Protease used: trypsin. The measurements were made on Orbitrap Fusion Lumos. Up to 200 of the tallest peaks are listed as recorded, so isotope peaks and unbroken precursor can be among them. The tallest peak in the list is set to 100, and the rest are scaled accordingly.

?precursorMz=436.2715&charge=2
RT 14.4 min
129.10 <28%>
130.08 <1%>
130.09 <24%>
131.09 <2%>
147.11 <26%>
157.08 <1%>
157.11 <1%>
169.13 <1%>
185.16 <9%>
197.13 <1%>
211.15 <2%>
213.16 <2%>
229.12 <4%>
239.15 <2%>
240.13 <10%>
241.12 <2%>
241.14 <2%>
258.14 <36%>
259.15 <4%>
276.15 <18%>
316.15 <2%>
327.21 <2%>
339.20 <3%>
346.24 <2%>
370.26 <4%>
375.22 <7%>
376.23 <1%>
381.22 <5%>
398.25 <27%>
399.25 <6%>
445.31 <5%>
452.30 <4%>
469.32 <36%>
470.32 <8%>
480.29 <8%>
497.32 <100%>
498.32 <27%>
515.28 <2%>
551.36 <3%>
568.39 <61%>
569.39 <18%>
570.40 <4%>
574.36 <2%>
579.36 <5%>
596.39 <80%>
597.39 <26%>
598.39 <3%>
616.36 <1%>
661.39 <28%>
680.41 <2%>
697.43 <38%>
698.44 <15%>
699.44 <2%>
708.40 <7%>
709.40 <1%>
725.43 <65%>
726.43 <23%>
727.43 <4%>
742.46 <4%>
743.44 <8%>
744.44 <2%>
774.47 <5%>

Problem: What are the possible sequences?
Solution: RVAAVVEK (prob. 99%)

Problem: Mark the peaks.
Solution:
| m/z | ion |
|---|---|
| 129.10 | y1-H2O |
| 130.09 | y1-NH3 |
| 131.09 | y1-NH3 isotope |
| 147.11 | y1 |
| 229.12 | internal VE |
| 239.15 | b2-NH3 |
| 258.14 | y2-H2O |
| 259.15 | y2-H2O isotope |
| 276.15 | y2 |
| 327.21 | b3 |
| 370.26 | a4 |
| 375.22 | y3 |
| 376.23 | y3 isotope |
| 381.22 | b4-NH3 |
| 398.25 | b4 |
| 399.25 | b4 isotope |
| 469.32 | a5 |
| 470.32 | a5 isotope |
| 480.29 | b5-NH3 |
| 497.32 | b5 |
| 498.32 | b5 isotope |
| 568.39 | a6 |
| 569.39 | a6 isotope |
| 570.40 | a6 2nd isotope |
| 579.36 | b6-NH3 |
| 596.39 | b6 |
| 597.39 | b6 isotope |
| 598.39 | b6 2nd isotope |
| 616.36 | y6 |
| 697.43 | a7 |
| 698.44 | a7 isotope |
| 699.44 | a7 2nd isotope |
| 708.40 | b7-NH3 |
| 709.40 | b7-NH3 isotope |
| 725.43 | b7 |
| 726.43 | b7 isotope |
| 727.43 | b7 2nd isotope |